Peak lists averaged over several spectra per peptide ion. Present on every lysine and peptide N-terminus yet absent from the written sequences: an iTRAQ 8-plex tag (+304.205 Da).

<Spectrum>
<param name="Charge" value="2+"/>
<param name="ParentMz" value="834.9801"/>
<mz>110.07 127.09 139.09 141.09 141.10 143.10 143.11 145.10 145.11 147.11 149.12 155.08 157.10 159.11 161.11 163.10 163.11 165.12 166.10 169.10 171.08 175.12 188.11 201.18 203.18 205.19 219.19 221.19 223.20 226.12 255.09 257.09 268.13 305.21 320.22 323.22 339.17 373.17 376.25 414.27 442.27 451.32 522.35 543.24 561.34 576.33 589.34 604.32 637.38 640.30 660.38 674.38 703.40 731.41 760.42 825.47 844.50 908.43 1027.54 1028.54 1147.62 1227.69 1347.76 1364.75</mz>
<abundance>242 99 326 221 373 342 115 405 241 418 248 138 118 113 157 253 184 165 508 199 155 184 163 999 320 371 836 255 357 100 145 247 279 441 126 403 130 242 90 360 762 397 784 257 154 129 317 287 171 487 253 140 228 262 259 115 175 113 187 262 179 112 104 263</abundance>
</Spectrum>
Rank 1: HFAALSTN[Deamidated]AK 0.99
Formula: C61[13C]14H121N19[15N]2O21
Backbone bonds with an ion: 8 of 9
Source protein: Glucose-6-phosphate isomerase (pgi, P0A6T1)
Protein positions: 239-248
Order not shown by the fragments: S6-T7
Peak labels:
| m/z | ion |
|---|---|
| 110.07 | immonium H |
| 305.21 | tag ion |
| 414.27 | a1 |
| 442.27 | b1 |
| 451.32 | y1 |
| 522.35 | y2 |
| 561.34 | a2 |
| 589.34 | b2 |
| 637.38 | y3 |
| 660.38 | b3 |
| 731.41 | b4 |
| 844.50 | b5 |
| 1227.69 | y9 |

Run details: The sample comes from Escherichia coli. Fragmentation method: HCD.